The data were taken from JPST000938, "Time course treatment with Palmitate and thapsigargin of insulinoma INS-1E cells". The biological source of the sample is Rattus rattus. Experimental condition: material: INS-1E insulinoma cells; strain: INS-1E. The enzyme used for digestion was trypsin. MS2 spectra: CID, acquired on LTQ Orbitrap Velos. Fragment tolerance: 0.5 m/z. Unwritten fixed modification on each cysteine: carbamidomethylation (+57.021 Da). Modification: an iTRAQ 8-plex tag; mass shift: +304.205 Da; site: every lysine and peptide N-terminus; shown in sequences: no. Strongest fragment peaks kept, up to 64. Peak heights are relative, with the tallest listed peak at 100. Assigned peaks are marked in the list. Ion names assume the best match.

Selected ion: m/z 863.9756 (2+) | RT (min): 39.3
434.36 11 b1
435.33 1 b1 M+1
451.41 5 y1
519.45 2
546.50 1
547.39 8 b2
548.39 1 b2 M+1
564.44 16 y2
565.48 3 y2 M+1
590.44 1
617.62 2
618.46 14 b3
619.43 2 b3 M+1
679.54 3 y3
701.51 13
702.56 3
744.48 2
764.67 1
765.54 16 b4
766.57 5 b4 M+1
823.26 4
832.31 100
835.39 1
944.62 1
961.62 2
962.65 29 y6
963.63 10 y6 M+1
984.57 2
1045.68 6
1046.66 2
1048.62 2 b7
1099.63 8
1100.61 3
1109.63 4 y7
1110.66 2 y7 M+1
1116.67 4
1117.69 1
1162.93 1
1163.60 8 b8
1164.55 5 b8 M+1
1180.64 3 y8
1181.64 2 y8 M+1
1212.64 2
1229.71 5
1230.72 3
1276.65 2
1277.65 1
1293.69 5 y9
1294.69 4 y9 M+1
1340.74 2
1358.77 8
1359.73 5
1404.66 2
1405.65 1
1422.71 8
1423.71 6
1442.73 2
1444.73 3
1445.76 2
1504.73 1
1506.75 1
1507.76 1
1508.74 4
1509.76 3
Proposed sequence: ELAM(+15.99)PGEDLK
Reliability: almost certain
Elemental formula: C61[13C]14H127N17[15N]2O24S; Calculated mass: 1725.9432 Da; Precursor error: -3.8 ppm; Matched intensity: 42%; Order not fixed by the main ion series: P5-E7